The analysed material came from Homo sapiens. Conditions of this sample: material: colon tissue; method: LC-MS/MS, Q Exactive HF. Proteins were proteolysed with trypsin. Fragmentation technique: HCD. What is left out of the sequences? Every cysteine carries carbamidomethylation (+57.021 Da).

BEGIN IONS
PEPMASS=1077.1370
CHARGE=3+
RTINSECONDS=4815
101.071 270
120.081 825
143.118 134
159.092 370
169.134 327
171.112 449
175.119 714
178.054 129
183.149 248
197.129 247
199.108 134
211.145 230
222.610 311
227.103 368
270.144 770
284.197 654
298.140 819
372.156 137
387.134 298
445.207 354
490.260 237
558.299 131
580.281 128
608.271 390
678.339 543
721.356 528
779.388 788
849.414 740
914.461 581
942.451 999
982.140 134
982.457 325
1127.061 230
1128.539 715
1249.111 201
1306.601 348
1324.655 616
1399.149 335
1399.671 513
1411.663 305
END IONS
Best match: (ac)-M(ox)DVFYLQPECSSSTDSPVWYTSTSLDR
Probability: 90%
Not ruled out: n/a
PTMs: acetylation on the N-terminus and oxidation on M1
Molecular formula: C140H205N33O51S2
Precursor mass error: -0.4 ppm
Intensity explained: 40%
Protein's organism: Homo sapiens
Residues whose order the peaks leave open: M1-D15, P17-V18, S22-T23, S24-D26
Peak assignments:
- y8, 942.451
- Imm-F, 120.081
- y7, 779.388
- y9, 1128.539
- y1, 175.119
- y11, 1324.655
- y6, 678.339
- Imm-W, 159.092
- y12, 1411.663
- int PEC, 387.134
- Imm-Q, 101.071
- y4, 490.260